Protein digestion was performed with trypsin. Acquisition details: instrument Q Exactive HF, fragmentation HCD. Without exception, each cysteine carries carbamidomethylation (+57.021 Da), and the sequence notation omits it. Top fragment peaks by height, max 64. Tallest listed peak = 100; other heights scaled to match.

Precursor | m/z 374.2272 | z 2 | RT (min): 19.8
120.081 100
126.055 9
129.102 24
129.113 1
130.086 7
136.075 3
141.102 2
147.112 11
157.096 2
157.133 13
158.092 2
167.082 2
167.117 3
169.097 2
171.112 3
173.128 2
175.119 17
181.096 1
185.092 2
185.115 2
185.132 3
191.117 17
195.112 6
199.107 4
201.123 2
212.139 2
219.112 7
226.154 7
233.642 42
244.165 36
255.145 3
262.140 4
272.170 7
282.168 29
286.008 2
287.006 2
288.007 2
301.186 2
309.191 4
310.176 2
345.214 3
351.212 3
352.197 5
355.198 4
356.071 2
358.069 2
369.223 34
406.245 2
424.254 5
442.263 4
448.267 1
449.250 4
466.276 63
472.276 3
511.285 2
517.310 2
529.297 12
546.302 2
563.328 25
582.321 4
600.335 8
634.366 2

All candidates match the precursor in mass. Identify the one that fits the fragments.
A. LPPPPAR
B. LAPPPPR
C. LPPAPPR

Answer B: LAPPPPR. Matches (b and y ions) = 2 for A, 8 for B and 4 for C.

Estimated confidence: 99%
Peak annotations:
ion	m/z
Imm-R	129.113
internal-AP-CO	141.102
a2	157.133
y1-NH3	158.092
b2-H2O	167.117
internal-AP	169.097
y1	175.119
internal-PP	195.112
y4²⁺	233.642
y2-NH3	255.145
y2	272.170
y5²⁺	282.168
y3-H2O	351.212
y3-NH3	352.197
y3	369.223
y4-H2O	448.267
y4-NH3	449.250
y4	466.276
y5-NH3	546.302
y5	563.328
y6	634.366
Another precursor seems to contribute: FASPTPK, charge 2, m/z 374.20; its peaks: y1 147.112, b2 219.112, y2 244.165, y3 345.214, y4 442.263, y5 529.297, y6 600.335